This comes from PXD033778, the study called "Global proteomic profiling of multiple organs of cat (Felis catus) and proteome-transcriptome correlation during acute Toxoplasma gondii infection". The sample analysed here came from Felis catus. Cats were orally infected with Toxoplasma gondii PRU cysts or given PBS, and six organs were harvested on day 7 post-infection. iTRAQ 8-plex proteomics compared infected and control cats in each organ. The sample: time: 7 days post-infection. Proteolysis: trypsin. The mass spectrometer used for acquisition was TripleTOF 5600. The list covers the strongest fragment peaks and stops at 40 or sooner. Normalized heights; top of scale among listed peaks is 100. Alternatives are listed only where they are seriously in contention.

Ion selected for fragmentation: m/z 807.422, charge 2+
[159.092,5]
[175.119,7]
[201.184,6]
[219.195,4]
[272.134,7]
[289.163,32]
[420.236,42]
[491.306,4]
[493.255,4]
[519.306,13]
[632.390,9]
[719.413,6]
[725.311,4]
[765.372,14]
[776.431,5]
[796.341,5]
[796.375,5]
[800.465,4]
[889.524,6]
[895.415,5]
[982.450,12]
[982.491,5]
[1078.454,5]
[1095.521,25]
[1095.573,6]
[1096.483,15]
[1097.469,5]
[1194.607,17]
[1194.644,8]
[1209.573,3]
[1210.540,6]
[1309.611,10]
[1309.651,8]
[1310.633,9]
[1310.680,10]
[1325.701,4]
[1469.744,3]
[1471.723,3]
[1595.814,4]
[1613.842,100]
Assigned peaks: {"y1": 175.119, "y2-NH3": 272.134, "y2": 289.163, "b1": 420.236, "a2": 491.306, "b2": 519.306, "b3": 632.390, "b4": 719.413, "y6": 725.311, "y7": 796.341, "b5-H2O": 800.465, "b6": 889.524, "y8": 895.415, "y9": 982.450, "y10": 1095.521, "y11": 1194.607, "b10": 1325.701, "precursor": 1613.842}
Potential peptides:
  [iTRAQ8plex]-DVLSVAFSSDNR, 99%
Mods: an iTRAQ 8-plex tag on the N-terminus | Elemental formula: C62[13C]7H112N19[15N]O24 | Theoretical neutral mass: 1612.8364 Da | Explained intensity: 68% | Bond coverage: 8 of 11 | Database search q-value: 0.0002 | Source protein: Small ribosomal subunit protein RACK1 (RACK1, A0ABI7Z9T3) | Position in protein: 214-225 | Species: Felis catus | Neutral mass: 1612.829 Da | Order taken from the database: F7-D10